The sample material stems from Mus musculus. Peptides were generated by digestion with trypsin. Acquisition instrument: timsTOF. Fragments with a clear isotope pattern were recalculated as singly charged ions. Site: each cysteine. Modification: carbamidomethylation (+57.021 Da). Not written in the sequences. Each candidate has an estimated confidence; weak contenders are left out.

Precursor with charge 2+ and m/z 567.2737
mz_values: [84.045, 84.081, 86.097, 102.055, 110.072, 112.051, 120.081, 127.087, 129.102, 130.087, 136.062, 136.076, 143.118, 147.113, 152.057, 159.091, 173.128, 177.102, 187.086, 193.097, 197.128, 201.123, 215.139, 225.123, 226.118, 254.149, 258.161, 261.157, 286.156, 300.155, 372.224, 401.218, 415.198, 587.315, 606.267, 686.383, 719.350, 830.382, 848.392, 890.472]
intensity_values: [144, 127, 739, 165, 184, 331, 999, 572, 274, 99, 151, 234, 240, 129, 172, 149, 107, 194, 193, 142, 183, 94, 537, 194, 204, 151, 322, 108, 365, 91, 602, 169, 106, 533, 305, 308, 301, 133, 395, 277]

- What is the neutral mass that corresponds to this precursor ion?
  Take the m/z, subtract 1.00728, multiply what remains by 2, and you get 1132.533 Da.

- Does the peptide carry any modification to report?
  No modifications to list.

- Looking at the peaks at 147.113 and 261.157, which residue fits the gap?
  They sit 114.044 apart, and that matches asparagine (N) (residue mass 114.043).

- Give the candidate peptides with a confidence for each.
  VWELGGCANK
Confidence: secure
Alternatives: none

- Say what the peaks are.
  Imm-E-H2O = 84.045 | Imm-K-NH3 = 84.081 | Imm-L/I = 86.097 | Imm-E = 102.055 | y1-H2O = 129.102 | y1-NH3 = 130.087 | y1 = 147.113 | Imm-W = 159.091 | a2 = 258.161 | y2 = 261.157 | b2 = 286.156 | internal-ELG = 300.155 | b3 = 415.198 | y6 = 606.267 | y7 = 719.350 | y8-H2O = 830.382 | y8 = 848.392

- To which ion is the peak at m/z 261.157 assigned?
  The peak at m/z 261.157 is the ion y2, which here means the last 2 residues (NK), charge 1+.

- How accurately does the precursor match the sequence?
  Computed m/z 567.2740, giving -0.6 ppm error.